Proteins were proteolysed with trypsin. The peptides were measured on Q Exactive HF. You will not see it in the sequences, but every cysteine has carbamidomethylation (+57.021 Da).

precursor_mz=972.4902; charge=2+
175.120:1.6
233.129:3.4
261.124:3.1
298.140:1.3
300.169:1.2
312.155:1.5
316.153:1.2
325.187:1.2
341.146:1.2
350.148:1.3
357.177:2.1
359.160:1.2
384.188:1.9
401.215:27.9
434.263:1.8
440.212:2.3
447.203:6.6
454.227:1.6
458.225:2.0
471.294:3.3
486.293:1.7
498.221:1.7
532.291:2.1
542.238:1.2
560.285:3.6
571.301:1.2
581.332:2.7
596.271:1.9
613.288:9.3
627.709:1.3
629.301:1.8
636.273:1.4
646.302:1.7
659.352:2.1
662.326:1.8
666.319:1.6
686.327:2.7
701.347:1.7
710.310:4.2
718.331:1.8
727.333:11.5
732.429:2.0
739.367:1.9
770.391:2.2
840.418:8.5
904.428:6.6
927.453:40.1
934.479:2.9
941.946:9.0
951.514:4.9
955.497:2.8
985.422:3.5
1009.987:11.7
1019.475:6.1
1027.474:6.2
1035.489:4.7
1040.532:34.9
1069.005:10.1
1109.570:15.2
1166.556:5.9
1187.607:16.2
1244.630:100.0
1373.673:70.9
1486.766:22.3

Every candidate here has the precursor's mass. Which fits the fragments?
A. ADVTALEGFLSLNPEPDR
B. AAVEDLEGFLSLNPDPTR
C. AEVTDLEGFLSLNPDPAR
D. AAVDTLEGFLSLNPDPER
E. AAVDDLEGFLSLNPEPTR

Option: D; peptide: AAVDTLEGFLSLNPDPER. Matched b and y ions by option: 13 for A, 1 for B, 2 for C, 15 for D and 2 for E.

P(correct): 0.99
Ion assignments:
- y11, 1244.630
- y12, 1373.673
- y8, 927.453
- y9, 1040.532
- y3, 401.215
- y13, 1486.766
- y10, 1187.607
- y6, 727.333
- y5, 613.288
- y7, 840.418
- b9, 904.428
- y6-NH3, 710.310
- b5-H2O, 440.212
- b4, 357.177
- b5, 458.225
- y3-NH3, 384.188
- b8-H2O, 739.367
- y5-NH3, 596.271
- y1, 175.120
- internal VDT-H2O, 298.140
- internal LNP, 325.187
- b6, 571.301
- internal VDT, 316.153